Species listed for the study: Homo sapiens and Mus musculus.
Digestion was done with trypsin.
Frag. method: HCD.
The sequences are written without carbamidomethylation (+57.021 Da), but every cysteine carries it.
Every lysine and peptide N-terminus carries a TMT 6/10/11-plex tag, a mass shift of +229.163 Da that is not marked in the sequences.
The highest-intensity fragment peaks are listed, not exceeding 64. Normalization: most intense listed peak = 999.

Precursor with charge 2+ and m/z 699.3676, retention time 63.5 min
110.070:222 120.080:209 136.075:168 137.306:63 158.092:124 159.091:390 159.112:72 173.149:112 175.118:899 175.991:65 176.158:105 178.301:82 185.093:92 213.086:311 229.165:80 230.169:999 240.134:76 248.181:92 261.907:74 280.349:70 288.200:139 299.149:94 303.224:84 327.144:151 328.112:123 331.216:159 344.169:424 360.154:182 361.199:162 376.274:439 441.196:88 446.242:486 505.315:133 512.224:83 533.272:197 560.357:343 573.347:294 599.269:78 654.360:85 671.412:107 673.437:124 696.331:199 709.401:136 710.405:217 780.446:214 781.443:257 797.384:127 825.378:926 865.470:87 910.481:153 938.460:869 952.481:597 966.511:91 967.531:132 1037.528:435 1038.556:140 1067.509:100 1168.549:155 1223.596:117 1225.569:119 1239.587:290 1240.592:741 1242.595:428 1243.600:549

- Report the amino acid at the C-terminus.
  Arginine, R.

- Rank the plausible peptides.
  TDSYELVWR
Confidence: 99%

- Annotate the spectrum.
  imm(Y): 136.075
y1-NH3+: 158.092
imm(W): 159.091
y1+: 175.118
cleaved tag: 230.169
a1+: 303.224
b1+: 331.216
y2-NH3+: 344.169
y2+: 361.199
b2+: 446.242
b3+: 533.272
y4+: 573.347
b4+: 696.331
a5+: 797.384
b5+: 825.378
b6+: 938.460
y7+: 952.481
b7+: 1037.528
y8+: 1067.509
b8+: 1223.596

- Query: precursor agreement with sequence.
  The expected m/z is 699.3668, making the error +1.2 ppm.

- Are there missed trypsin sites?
  No, none.